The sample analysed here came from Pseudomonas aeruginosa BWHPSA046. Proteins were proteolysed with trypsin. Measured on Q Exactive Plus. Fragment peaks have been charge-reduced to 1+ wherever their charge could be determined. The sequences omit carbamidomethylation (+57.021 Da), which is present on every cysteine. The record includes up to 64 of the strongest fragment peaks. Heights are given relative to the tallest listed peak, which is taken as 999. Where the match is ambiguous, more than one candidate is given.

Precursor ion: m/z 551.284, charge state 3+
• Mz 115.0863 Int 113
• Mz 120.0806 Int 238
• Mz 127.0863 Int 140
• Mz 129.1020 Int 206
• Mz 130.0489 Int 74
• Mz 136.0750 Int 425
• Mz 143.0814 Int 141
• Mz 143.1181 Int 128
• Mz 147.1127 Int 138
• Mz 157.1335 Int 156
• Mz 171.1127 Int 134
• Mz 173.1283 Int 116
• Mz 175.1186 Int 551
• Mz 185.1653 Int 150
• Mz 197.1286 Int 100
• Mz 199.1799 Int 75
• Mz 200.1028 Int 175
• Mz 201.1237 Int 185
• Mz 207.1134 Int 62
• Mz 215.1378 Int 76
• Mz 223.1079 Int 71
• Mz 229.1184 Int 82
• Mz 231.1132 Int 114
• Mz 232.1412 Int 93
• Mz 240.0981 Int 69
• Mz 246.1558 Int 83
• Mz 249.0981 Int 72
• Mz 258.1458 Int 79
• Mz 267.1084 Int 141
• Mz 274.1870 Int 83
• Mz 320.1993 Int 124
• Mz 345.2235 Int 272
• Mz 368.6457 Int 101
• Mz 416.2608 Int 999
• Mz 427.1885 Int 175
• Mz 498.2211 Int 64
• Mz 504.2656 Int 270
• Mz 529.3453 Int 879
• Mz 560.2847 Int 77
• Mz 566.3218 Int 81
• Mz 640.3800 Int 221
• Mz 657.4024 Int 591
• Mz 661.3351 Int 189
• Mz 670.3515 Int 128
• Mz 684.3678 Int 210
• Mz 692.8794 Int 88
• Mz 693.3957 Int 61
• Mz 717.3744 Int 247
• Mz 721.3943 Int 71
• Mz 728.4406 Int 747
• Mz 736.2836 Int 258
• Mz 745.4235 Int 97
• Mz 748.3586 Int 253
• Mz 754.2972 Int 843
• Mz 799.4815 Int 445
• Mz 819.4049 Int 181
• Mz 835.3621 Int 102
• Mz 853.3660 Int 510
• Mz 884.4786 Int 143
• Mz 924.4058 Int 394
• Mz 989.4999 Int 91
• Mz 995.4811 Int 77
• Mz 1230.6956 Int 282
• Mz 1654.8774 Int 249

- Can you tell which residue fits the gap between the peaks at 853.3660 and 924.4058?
  Subtraction gives 71.0398, which matches the residue mass of alanine (A) (71.0371).

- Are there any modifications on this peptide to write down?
  No, none to report.

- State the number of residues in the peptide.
  The peptide has 16 residues.

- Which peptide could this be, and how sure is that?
  EHAGETEVAAQLAAVR (0.99)

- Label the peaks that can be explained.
  int(AA-CO) = 115.0863, int(AA) = 143.0814, int(VA-CO) = 143.1181, int(VA) = 171.1127, y1 = 175.1186, int(AQ) = 200.1028, int(EV-CO) = 201.1237, int(EV) = 229.1184, b2-H2O = 249.0981, b2 = 267.1084, y2 = 274.1870, y3 = 345.2235, b7-H2O++ = 368.6457, y4 = 416.2608, b8++ = 427.1885, b10++ = 498.2211, y5 = 529.3453, y6-NH3 = 640.3800, y6 = 657.4024, y14-H2O++ = 684.3678, y7 = 728.4406, b7-H2O = 736.2836, b7 = 754.2972, y8 = 799.4815, b8-H2O = 835.3621, b8 = 853.3660, b9 = 924.4058

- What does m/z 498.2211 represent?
  The ion at m/z 498.2211 is b10++, corresponding to the first 10 residues (EHAGETEVAA), charge 2+.

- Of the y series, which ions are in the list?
  y1, y2, y3, y4, y5, y6, y7 and y8.

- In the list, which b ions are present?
  b2, b7, b8, b9 and b10.

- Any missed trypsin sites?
  No, none.